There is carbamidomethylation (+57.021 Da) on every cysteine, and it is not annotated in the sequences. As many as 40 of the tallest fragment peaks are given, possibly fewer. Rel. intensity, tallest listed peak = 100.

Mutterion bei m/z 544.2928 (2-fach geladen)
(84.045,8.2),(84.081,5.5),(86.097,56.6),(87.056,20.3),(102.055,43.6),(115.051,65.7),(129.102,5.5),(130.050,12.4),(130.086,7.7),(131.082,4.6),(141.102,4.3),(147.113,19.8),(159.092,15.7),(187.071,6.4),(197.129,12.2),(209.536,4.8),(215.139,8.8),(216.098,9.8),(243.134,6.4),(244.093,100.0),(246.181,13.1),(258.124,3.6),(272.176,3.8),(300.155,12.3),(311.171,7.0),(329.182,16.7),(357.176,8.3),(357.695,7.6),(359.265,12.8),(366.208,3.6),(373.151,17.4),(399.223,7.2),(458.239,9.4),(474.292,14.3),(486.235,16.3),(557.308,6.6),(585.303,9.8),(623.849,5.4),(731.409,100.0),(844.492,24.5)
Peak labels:
ion	m/z
imm. E-H2O	84.045
imm. K-NH3	84.081
imm. L/I	86.097
a2+	87.056
imm. E	102.055
b2+	115.051
y1-H2O+	129.102
y1-NH3+	130.086
y1+	147.113
imm. W	159.092
internal GE	187.071
internal EI-CO	215.139
a3+	216.098
internal EI	243.134
b3+	244.093
y2+	246.181
internal WA	258.124
internal GEI	300.155
a4+	329.182
b4+	357.176
y6-NH3++	357.695
y3+	359.265
y6++	366.208
internal WAD	373.151
internal ADLV	399.223
y4+	474.292
internal GEIW	486.235
y6+	731.409
y7+	844.492
Top hit: GGEIWADLVK
Posterior probability: 99%
Mods: none; Molecular formula: C50H78N12O15; Precursor error: +0.1 ppm; Explained intensity: 89%; Bonds covered: 7 of 9; Source protein: DctP family TRAP transporter solute-binding subunit (H16_A1328, Q0KC03); Residues: 48-57; Precursor neutral mass: 1086.571 Da

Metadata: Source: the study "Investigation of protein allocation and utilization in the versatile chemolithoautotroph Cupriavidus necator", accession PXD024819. Taxonomy: Cupriavidus necator H16. Sample conditions: strain: H16 (DSM 428); genome: GCA_000009285.2; material: whole cells; setting: chemostat steady state; medium: minimal medium, ammonium limitation (fructose carbon source); dilution rate: 0.20 per hour. Proteins were proteolysed with trypsin. The mass spectrometer used was Q Exactive HF, with HCD as the fragmentation method.